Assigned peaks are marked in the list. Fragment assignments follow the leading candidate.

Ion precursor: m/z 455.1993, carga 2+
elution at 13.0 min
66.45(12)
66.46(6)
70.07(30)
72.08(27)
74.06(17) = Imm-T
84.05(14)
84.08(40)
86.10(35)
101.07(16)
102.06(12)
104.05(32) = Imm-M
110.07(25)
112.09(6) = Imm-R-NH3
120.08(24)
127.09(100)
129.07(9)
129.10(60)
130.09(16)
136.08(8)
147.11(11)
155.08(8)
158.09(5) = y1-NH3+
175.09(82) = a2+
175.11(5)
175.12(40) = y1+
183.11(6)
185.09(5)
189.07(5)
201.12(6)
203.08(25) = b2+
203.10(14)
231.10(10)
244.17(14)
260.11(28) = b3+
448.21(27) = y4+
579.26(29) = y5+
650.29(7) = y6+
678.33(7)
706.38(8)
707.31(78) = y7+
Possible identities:
1) AMGAMGTDR (99%)
Modifications: none | Monoisotopic mass: 908.3844 Da | Intensity explained: 41% | Cleavages seen: 5 of 8 | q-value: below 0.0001 | Source protein: Polyketide synthase (MXAN_3941, Q1D5F2) | Precursor neutral mass: 908.384 Da

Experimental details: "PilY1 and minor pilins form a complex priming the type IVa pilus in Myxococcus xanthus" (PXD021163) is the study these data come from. Sample organism: Myxococcus xanthus DK 1622. Experimental condition: strain: DK1622 derivative. Digestion: trypsin. Measurements were performed with Q Exactive as the instrument.